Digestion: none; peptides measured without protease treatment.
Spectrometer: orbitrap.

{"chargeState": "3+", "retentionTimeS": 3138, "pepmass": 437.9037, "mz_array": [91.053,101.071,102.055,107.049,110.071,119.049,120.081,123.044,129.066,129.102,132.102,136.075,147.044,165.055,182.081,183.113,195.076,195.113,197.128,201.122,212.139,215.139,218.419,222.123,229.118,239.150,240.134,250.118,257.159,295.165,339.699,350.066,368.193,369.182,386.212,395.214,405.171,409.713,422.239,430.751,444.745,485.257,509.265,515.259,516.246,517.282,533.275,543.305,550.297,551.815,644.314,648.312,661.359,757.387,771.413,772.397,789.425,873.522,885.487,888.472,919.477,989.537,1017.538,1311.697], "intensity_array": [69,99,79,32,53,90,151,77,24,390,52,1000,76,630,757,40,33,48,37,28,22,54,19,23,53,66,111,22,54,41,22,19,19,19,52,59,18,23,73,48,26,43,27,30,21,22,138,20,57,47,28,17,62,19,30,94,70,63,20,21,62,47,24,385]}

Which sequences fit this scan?
KQFEKQVELY - 99%

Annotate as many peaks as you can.
imm. Q at 101.071 | imm. E at 102.055 | b2-H2O++ at 120.081 | imm. Y at 136.075 | y1 at 182.081 | internal-VE-CO at 201.122 | internal-VE at 229.118 | b2-H2O at 239.150 | b2-NH3 at 240.134 | b2 at 257.159 | y2 at 295.165 | b3-H2O at 386.212 | b6++ at 395.214 | b7++ at 444.745 | b8++ at 509.265 | b4-H2O at 515.259 | b4-NH3 at 516.246 | b4 at 533.275 | b5 at 661.359 | b6-H2O at 771.413 | b6-NH3 at 772.397 | b6 at 789.425 | a8 at 989.537 | b8 at 1017.538 | prec at 1311.697

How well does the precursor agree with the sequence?
Calculation gives m/z 437.9030, hence an error of +1.7 ppm.

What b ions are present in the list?
b2, b4, b5, b6, b7 and b8.

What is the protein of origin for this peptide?
Cytoplasmic dynein 1 heavy chain 1 (DYNC1H1, Q14204), residues 1181 to 1190.